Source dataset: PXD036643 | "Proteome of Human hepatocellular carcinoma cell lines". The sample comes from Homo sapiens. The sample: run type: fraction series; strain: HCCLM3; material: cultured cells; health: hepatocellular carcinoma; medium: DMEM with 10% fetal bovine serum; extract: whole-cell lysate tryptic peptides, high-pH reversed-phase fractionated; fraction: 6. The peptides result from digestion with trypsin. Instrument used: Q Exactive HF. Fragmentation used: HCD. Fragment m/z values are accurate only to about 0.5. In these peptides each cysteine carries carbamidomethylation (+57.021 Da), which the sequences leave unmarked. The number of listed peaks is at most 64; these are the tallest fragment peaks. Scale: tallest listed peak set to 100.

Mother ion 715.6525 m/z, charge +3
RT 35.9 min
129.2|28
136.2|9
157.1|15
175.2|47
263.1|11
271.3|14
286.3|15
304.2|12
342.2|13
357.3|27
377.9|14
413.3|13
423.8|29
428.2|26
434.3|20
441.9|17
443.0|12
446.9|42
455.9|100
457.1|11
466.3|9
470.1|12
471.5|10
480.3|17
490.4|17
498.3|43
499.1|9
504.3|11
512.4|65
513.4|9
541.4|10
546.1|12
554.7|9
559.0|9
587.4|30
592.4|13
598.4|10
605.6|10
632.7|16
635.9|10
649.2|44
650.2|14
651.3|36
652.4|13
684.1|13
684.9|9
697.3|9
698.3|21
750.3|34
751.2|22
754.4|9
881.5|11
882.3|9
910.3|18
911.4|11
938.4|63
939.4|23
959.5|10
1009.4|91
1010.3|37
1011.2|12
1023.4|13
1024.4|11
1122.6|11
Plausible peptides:
  GVMM[+15.9949]HHSNLIAGMTGQCER	tentative, 55%
  GVM[+15.9949]MHHSNLIAGMTGQCER	tentative, 40%
Positional isomers that this scan does not fully resolve.
Protein: Long-chain-fatty-acid--CoA ligase 4 (ACSL4, O60488)
Fragment assignments for the leading candidate: 455.9 b8^2, 1009.4 y9, 512.4 b9^2, 938.4 y8, 175.2 y1, 649.2 y5, 1010.3 y9 iso1, 750.3 y6, 129.2 a2, 939.4 y8 iso1, 751.2 y6 iso1, 698.3 b13^2, 910.3 b8, 632.7 b12^2, 157.1 b2, 650.2 y5 iso1, 1023.4 b9, 304.2 y2, 881.5 y7, 911.4 b8 iso1, 1122.6 y10, 1024.4 b9 iso1